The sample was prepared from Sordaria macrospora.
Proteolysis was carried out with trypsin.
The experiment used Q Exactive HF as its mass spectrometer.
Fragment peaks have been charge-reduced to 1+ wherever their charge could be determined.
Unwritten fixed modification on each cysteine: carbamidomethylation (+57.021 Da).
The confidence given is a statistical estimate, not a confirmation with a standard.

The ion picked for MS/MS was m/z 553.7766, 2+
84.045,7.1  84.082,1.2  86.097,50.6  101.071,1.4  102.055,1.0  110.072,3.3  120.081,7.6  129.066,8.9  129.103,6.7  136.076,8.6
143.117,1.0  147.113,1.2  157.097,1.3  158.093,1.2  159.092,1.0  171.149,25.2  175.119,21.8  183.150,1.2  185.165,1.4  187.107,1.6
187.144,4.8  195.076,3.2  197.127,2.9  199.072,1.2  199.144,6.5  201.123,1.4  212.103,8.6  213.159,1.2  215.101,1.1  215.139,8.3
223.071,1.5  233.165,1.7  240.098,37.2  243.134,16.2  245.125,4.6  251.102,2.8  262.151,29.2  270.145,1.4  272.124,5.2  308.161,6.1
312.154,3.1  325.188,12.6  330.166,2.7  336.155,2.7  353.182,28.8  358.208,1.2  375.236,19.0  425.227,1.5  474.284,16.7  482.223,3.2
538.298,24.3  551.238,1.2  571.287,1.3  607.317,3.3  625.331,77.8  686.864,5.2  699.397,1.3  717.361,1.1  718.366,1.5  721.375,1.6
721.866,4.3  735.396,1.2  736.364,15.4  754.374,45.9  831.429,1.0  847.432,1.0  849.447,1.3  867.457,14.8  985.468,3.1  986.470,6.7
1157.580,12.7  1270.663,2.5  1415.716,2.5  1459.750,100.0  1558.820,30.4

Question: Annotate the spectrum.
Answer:
175.119 y1
262.151 y2
375.236 y3
538.298 y4
625.331 y5
754.374 y6
867.457 y7
240.098 b2
353.182 b3
482.223 b4
158.093 y1-NH3
245.125 y2-NH3
358.208 y3-NH3
607.317 y5-H2O
736.364 y6-H2O
849.447 y7-H2O
425.227 y7-H2O²⁺
223.071 b2-NH3
336.155 b3-NH3
84.045 a1
212.103 a2
325.188 a3
201.123 int IS
215.139 int LE-CO
243.134 int LE
251.102 int SY
312.154 int LES-H2O
330.166 int LES
86.097 imm(L/I)
101.071 imm(Q)
102.055 imm(E)
136.076 imm(Y)

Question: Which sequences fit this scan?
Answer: (-17.03)-QQLESYISR
Conf.: near certain, 99%

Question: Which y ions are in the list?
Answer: y1, y2, y3, y4, y5, y6 and y7.

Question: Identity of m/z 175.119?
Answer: m/z 175.119 is assigned as y1, that is, the last residue (R), charge 1+.